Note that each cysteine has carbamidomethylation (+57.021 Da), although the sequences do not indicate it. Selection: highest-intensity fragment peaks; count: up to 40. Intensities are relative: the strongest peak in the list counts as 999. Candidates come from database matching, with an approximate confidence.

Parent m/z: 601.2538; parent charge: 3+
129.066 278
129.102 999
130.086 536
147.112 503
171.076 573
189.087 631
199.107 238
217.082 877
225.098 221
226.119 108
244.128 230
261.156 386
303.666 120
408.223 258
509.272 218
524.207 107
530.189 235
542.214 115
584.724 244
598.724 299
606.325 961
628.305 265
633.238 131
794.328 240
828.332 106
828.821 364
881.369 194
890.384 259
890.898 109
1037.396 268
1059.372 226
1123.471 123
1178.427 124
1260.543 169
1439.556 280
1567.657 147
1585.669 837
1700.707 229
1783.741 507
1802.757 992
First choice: TDTSHHDQDHPTFNK and a sodium ion in place of a proton (+21.982 Da), position not fixed by the fragments (confidence 0.90)
Protein match: Alpha-1-antitrypsin (SERPINA1, P01009)
Location: 35-49
Taxon: Homo sapiens
Assignments:
| m/z | ion |
|---|---|
| 129.102 | y_1-18 |
| 130.086 | y_1-17 |
| 147.112 | y_1 |
| 189.087 | a_2 |
| 199.107 | internal PT |
| 217.082 | b_2 |
| 225.098 | internal SH |
| 244.128 | y_2-17 |
| 261.156 | y_2 |
| 303.666 | y_5^2+ |
| 408.223 | y_3 |
| 509.272 | y_4 |
| 524.207 | b_5-18 |
| 530.189 | b_9^2+ |
| 542.214 | b_5 |
| 598.724 | b_10^2+ |
| 606.325 | y_5 |
| 828.332 | b_14^2+ |
| 1059.372 | b_9 |
| 1123.471 | y_9 |
| 1178.427 | b_10-18 |
| 1260.543 | y_10 |
| 1567.657 | y_13-18 |
| 1585.669 | y_13 |
| 1700.707 | y_14 |

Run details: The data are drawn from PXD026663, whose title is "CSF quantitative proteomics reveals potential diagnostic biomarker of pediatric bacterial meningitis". The sample originates from Homo sapiens. Recorded for this sample: material: cerebrospinal fluid. Peptides were generated by digestion with trypsin. MS instrument: Q Exactive. The software merged each recognised isotope cluster into one peak at charge 1.